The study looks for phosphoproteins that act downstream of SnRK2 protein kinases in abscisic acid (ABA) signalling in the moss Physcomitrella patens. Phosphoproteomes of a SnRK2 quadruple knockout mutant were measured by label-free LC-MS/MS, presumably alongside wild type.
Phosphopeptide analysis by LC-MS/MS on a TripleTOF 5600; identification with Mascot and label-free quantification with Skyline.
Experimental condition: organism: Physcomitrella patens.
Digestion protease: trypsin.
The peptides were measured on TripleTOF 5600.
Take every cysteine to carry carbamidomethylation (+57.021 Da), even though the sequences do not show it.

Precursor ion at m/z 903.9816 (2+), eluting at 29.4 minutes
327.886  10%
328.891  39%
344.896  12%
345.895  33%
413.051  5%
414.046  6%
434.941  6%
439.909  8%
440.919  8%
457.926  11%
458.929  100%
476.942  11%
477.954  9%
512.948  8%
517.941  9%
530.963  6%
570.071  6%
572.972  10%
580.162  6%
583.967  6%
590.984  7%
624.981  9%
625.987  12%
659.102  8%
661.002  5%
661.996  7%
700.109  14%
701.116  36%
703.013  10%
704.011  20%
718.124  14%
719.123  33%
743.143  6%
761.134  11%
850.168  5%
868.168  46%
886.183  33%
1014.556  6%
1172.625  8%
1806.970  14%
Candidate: YVSATISALEEVVQAAR
ID confidence: tentative, 60%
Also possible: another sequence or form (tentative, 40%)
Observed mass: 1805.949 Da
Identified fragments:
1014.556 y9
1172.625 y11
1806.970 precursor